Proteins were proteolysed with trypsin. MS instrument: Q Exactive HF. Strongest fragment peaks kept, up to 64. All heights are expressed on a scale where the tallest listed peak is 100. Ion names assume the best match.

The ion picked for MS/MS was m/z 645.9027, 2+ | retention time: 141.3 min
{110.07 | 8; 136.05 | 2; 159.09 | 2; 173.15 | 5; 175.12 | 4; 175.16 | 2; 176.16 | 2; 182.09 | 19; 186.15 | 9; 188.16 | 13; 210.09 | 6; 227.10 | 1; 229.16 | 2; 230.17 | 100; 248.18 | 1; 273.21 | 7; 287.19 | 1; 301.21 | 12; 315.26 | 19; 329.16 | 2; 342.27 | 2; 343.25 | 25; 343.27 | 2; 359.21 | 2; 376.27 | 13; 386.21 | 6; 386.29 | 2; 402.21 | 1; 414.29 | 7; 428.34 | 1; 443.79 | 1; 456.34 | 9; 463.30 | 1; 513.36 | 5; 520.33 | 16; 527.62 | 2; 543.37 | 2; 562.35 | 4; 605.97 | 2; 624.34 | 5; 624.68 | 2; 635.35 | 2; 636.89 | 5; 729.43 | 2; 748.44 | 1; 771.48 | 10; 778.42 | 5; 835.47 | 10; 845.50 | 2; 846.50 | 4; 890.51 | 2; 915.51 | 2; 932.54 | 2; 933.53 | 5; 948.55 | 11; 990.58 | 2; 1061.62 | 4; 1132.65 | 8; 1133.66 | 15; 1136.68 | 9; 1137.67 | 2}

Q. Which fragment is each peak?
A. 376.27 [y1 +K(+229.16)]; 463.30 [y2 +S]; 520.33 [y3 +G]; 635.35 [y4 +D]; 748.44 [y5 +L]; 835.47 [y6 +S]; 948.55 [y7 +I]; 343.25 [b1 +(+229.16)-I]; 456.34 [b2 +I]; 543.37 [b3 +S]; 771.48 [b5 +LD]; 315.26 [a1]; 428.34 [a2]; 636.89 [p-H2O++]; 230.17 [intact tag]

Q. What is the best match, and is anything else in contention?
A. (+229.16)-IISLDGSK(+229.16) [0.99]

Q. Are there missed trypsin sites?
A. None.

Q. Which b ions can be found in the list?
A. b1, b2, b3 and b5.

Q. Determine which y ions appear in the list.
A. y1, y2, y3, y4, y5, y6 and y7.